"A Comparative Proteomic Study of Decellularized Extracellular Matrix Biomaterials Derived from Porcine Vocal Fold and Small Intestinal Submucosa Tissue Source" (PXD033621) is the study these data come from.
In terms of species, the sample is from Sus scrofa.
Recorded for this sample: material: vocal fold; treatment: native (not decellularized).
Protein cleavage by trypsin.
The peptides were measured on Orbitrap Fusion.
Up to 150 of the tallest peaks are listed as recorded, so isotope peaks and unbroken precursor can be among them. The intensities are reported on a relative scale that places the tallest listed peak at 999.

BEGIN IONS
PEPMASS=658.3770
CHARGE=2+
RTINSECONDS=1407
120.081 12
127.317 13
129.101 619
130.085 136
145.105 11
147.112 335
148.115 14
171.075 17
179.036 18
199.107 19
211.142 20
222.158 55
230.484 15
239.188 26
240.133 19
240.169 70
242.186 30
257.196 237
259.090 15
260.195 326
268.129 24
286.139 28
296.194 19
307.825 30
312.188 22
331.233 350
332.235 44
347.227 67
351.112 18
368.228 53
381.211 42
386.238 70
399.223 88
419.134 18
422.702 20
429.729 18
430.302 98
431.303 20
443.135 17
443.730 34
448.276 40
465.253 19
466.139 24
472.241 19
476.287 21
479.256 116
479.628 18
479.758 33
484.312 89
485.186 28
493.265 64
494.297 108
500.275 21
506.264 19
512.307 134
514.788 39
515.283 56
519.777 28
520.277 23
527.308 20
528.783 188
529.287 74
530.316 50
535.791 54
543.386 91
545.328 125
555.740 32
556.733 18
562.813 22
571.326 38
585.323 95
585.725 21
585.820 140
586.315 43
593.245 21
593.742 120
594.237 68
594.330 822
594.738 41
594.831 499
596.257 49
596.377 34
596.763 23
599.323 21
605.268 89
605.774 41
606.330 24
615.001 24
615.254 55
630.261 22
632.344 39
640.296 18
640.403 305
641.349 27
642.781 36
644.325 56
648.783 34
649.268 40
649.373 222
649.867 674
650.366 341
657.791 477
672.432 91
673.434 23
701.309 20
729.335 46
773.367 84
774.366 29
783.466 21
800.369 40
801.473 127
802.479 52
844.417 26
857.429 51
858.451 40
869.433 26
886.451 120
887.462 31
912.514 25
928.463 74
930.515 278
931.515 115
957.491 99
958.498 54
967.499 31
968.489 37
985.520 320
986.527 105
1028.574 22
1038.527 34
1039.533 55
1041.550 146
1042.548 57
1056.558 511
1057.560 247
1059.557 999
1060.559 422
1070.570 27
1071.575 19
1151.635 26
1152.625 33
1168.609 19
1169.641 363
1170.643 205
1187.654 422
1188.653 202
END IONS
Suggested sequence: KKEEEELVALK
Estimated confidence: 99%
Other candidates: none
Modifications: none; Precursor mass error: -0.0 ppm; Intensity explained: 73%; Cleavages seen: 10 of 10; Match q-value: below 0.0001; Residues whose order the peaks leave open: none
Peak identities: 147.112 -> y1, 260.195 -> y2, 331.233 -> y3, 430.302 -> y4, 543.386 -> y5, 672.432 -> y6, 801.473 -> y7, 930.515 -> y8, 1059.557 -> y9, 1187.654 -> y10, 594.330 -> y10++, 257.196 -> b2, 386.238 -> b3, 515.283 -> b4, 644.325 -> b5, 773.367 -> b6, 886.451 -> b7, 443.730 -> b7++, 985.520 -> b8, 493.265 -> b8++, 1056.558 -> b9, 528.783 -> b9++, 1169.641 -> b10, 585.323 -> b10++, 129.101 -> y1-H2O, 130.085 -> y1-NH3, 242.186 -> y2-H2O, 783.466 -> y7-H2O, 1041.550 -> y9-H2O, 585.820 -> y10-NH3++, 239.188 -> b2-H2O, 240.169 -> b2-NH3, 368.228 -> b3-H2O, 869.433 -> b7-NH3, 968.489 -> b8-NH3, 1039.533 -> b9-NH3, 519.777 -> b9-H2O++, 1151.635 -> b10-H2O, 1152.625 -> b10-NH3, 858.451 -> a7, 649.373 -> precursor-H2O++, 649.867 -> precursor-NH3++, 148.115 -> y1 13C, 332.235 -> y3 13C, 431.303 -> y4 13C, 520.277 -> b9-H2O++ 13C, 529.287 -> b9++ 13C, 594.831 -> y10++ 13C, 650.366 -> precursor-NH3++ 13C, 673.434 -> y6 13C, 774.366 -> b6 13C, 802.479 -> y7 13C, 931.515 -> y8 13C, 986.527 -> b8 13C, 1042.548 -> y9-H2O 13C, 1057.560 -> b9 13C, 1060.559 -> y9 13C, 1170.643 -> b10 13C, 1188.653 -> y10 13C